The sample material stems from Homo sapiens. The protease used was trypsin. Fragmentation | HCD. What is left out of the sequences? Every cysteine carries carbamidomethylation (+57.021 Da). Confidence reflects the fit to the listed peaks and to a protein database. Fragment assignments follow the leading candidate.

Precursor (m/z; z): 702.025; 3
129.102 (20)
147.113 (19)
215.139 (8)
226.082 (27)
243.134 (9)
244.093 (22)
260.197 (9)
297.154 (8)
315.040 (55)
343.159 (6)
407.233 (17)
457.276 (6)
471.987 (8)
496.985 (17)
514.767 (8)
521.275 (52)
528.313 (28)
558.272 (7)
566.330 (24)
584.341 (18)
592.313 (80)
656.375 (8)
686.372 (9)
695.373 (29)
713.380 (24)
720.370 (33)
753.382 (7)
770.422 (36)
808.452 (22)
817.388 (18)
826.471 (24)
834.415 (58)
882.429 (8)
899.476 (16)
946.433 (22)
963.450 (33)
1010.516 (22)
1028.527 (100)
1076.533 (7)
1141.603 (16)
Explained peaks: 129.10 y1-H2O, 147.11 y1, 215.14 internal IE-CO, 226.08 b2-H2O, 243.13 internal IE, 244.09 b2, 260.20 y2, 343.16 b3, 407.23 y3, 457.28 y4-CH4SO, 514.77 b9++, 521.28 y4, 528.31 y5-CH4SO, 566.33 b5-H2O, 584.34 b5, 592.31 y5, 656.38 y6-CH4SO, 695.37 b6-H2O, 713.38 b6, 720.37 y6, 808.45 b7-H2O, 817.39 y7-NH3, 826.47 b7, 834.42 y7, 946.43 y8-NH3, 963.45 y8, 1010.52 b9-H2O, 1028.53 b9, 1076.53 y9, 1141.60 b10
Assignment: ENVKIEISDLENQANM[Oxidation]LK 99%
Monoisotopic mass: 2103.0518 Da
Share of listed intensity explained: 82%
Species: Homo sapiens
Measured neutral mass: 2103.053 Da